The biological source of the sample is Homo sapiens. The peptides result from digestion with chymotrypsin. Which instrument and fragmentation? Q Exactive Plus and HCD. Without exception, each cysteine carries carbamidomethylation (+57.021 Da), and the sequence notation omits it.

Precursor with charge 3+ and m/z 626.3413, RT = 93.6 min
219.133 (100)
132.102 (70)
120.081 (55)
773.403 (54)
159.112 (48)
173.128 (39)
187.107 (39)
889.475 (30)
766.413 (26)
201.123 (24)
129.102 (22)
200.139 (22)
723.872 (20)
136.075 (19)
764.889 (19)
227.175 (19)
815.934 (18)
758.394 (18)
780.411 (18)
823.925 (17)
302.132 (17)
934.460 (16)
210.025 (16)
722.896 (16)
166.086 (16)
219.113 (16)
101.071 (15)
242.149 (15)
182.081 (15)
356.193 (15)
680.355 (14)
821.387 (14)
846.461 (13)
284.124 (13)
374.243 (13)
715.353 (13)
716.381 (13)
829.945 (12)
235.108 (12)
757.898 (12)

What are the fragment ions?
| m/z | ion |
|---|---|
| 132.102 | y1 +L |
| 219.133 | y2 +S |
| 889.475 | y15++ |
| 187.107 | b2 +VS |
| 302.132 | b3 +D |
| 934.460 | b8 |
| 716.381 | b12++ |
| 773.403 | b13++ +N |
| 829.945 | b14++ +I |
| 201.123 | y2-H2O |
| 284.124 | b3-H2O |
| 764.889 | b13-NH3++ |
| 159.112 | a2 |
| 235.108 | int FS |
| 242.149 | int QL |
| 356.193 | int LQN |
| 101.071 | Q immonium |
| 120.081 | F immonium |

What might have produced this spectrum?
VSDFSERIKQLQNISL
Conf.: 0.99